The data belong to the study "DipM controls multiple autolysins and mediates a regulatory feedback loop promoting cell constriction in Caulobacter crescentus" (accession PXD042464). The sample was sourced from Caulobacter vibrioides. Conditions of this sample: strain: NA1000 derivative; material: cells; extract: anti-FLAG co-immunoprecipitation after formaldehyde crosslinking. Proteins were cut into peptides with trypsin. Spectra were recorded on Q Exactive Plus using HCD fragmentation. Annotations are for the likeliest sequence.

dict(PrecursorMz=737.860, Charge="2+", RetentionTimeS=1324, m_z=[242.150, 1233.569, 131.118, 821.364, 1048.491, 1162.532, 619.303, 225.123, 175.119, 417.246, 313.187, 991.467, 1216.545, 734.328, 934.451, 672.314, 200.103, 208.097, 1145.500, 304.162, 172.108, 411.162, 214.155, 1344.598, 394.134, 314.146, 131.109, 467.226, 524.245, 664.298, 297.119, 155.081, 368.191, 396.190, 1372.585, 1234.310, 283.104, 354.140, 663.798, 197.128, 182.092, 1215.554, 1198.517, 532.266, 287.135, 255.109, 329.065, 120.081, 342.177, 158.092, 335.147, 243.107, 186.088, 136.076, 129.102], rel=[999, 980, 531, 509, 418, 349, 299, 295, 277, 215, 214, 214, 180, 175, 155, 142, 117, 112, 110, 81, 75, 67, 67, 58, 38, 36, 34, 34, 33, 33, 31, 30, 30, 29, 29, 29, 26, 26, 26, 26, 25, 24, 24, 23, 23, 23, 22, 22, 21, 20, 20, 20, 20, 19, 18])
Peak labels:
m/z 158.092: y1-NH3
m/z 172.108: int QA-CO
m/z 175.119: y1
m/z 186.088: int AN
m/z 200.103: int QA
m/z 214.155: a2
m/z 225.123: b2-NH3
m/z 242.150: b2
m/z 243.107: int ANG
m/z 287.135: y2-NH3
m/z 304.162: y2
m/z 313.187: b3
m/z 314.146: int QAN
m/z 342.177: int NGGL
m/z 417.246: y3
m/z 467.226: b5-NH3
m/z 524.245: b6-NH3
m/z 619.303: y5
m/z 672.314: y13-H2O^2
m/z 734.328: y6
m/z 821.364: y7
m/z 934.451: y8
m/z 991.467: y9
m/z 1048.491: y10
m/z 1145.500: y11-NH3
m/z 1162.532: y11
m/z 1215.554: y12-H2O
m/z 1216.545: y12-NH3
m/z 1233.569: y12
m/z 1344.598: y13-NH3
Best match: IQANGGLSDSDIER - 99%
Modified residues: none
Elemental formula: C59H99N19O25
Calculated monoisotopic mass: 1473.7059 Da
Explained intensity: 83%
Bond coverage: 11 of 13
Protein: Chaperone protein DnaK (dnaK, P20442)
Protein positions: 496-509
Organism: Caulobacter vibrioides
Observed mass: 1473.705 Da
Residues the ladder does not order: I1-Q2, S10-D11